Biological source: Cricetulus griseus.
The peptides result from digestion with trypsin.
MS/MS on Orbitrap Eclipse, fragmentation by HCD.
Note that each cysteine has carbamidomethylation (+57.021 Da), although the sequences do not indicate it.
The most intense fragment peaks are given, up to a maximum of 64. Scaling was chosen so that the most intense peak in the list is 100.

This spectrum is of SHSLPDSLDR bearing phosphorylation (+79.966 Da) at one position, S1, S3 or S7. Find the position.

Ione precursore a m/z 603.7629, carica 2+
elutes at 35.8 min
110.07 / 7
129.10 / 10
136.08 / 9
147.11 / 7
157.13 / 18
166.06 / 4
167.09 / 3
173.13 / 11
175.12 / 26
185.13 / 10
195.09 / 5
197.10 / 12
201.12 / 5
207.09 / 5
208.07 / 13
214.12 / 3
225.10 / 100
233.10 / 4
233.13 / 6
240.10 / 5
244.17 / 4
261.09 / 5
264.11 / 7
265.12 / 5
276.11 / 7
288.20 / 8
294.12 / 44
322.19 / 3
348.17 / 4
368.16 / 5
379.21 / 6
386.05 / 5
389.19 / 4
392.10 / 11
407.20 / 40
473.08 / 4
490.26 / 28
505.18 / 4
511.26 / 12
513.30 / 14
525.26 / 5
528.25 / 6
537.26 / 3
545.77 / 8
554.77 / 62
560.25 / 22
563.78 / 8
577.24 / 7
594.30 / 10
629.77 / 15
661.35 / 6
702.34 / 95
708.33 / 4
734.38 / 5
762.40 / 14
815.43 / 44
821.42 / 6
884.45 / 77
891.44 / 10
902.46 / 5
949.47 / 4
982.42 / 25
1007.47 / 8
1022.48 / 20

S3 is the site: SHS(+79.97)LPDSLDR. A modification at S3 accounts for b2 at 225.10, y9 2+ at 560.25 and y8 at 982.42, whereas one at S1 does not. Evidence: y4 at 490.26, y6 at 702.34 and y7 at 815.43. Fits S3. Does not fit S7.

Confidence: confident
Fragment annotation:
110.07 H immonium
173.13 SL-CO internal
175.12 y1
197.10 a2
201.12 SL internal
207.09 b2-H2O
225.10 b2
294.12 b3-H3PO4
392.10 b3
407.20 b4-H3PO4
490.26 y4
505.18 b4
511.26 y9-H3PO4 2+
554.77 precursor-H3PO4 2+
560.25 y9 2+
702.34 y6
815.43 y7
884.45 y8-H3PO4
982.42 y8